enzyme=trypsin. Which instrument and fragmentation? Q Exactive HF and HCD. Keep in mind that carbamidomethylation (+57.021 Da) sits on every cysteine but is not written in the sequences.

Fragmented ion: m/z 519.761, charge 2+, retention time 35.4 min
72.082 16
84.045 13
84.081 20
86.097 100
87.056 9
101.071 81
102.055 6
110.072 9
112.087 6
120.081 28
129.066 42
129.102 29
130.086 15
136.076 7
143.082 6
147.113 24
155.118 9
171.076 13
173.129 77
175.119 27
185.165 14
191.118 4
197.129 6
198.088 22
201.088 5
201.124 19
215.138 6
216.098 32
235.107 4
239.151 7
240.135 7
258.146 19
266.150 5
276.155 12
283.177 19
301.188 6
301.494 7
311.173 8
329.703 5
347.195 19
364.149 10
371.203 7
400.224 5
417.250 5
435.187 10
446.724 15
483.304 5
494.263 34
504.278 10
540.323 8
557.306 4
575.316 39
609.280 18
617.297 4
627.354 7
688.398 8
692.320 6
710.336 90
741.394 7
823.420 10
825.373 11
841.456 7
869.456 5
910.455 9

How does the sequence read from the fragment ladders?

The precursor sits at m/z 519.761 with charge 2+, so the neutral mass is 1037.507 Da.

For the y series, read from the C-terminus and start from water plus a proton (19.018):
y1 147.113: +128.095 = K
y2 276.155: +129.042 = E
y3 347.195: +71.040 = A
y4 494.263: +147.068 = F
y5 609.280: +115.017 = D
y6 710.336: +101.056 = T
y7 823.420: +113.084 = L/I
y8 910.455: +87.035 = S
From the final y ion to the whole peptide (MH+): 128.06 = perhaps Q, or A + G (order unknown)

Reading from the N-terminal end, the b series starts at a proton (1.007):
b? 129.066: +128.059 = perhaps Q, or A + G (order unknown)
b? 216.098: +87.032 = S
b? 692.320: +476.222 = a stretch that the mass alone does not identify
The last b ion falls 328.18 short of MH+ minus water, which corresponds to a stretch that the mass alone does not identify

Reading, N- to C-terminus: [128.059]SLTDFAEK (unresolved stretches are given as masses). Read L as L or I.

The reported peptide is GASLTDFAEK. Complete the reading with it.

128.059 = GA (calculated 128.059)
Total: 1037.503 Da calculated, 1037.507 Da from the precursor.

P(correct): 99%
Marked peaks:
- E-H2O immonium, 84.045
- K-NH3 immonium, 84.081
- L/I immonium, 86.097
- a2+, 101.071
- E immonium, 102.055
- F immonium, 120.081
- b2+, 129.066
- y1-H2O+, 129.102
- y1-NH3+, 130.086
- y1+, 147.113
- int. SL-CO, 173.129
- int. LT-H2O, 197.129
- b3-H2O+, 198.088
- int. AE, 201.088
- int. SL, 201.124
- int. LT, 215.138
- b3+, 216.098
- y2-H2O+, 258.146
- y2+, 276.155
- b4-H2O+, 311.173
- y3+, 347.195
- int. TDF, 364.149
- int. TDFA, 435.187
- y8-H2O++, 446.724
- y4+, 494.263
- y5+, 609.280
- b7+, 692.320
- y6+, 710.336
- y7+, 823.420
- y8+, 910.455